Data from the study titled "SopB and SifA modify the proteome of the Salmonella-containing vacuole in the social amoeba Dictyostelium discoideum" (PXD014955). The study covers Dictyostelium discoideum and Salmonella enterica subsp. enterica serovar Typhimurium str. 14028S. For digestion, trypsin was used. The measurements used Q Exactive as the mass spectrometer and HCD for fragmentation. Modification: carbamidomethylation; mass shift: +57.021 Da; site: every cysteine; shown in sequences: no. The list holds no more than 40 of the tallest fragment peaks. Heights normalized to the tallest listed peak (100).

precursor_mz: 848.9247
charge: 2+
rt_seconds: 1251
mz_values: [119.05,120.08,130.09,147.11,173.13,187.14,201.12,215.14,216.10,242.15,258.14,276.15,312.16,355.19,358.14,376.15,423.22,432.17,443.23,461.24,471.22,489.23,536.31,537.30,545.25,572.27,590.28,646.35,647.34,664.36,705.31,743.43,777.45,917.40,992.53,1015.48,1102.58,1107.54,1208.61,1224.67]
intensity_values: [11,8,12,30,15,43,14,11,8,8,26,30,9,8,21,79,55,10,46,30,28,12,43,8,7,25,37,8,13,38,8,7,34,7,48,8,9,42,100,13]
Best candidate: [-17.0265]-QYTITDSQIQLFEK [99%]
Theoretical neutral mass: 1695.8356 Da
Error: -0.4 ppm
Intensity explained: 80%
Backbone bonds with an ion: 10 of 13
Protein match: Ubiquitin domain-containing protein (DDB_G0269462, Q55DZ2)
Explained peaks: {"120.08": "imm F", "130.09": "y1-NH3", "147.11": "y1", "187.14": "TI-CO internal", "215.14": "TI internal", "216.10": "SQ internal", "242.15": "QI internal", "258.14": "y2-H2O", "276.15": "y2", "358.14": "b3-H2O", "376.15": "b3", "423.22": "y3", "432.17": "TDSQ internal", "461.24": "a4", "471.22": "b4-H2O", "489.23": "b4", "536.31": "y4", "572.27": "b5-H2O", "590.28": "b5", "646.35": "y5-H2O", "647.34": "y5-NH3", "664.36": "y5", "705.31": "b6", "777.45": "y6", "992.53": "y8", "1015.48": "b9-H2O", "1208.61": "y10"}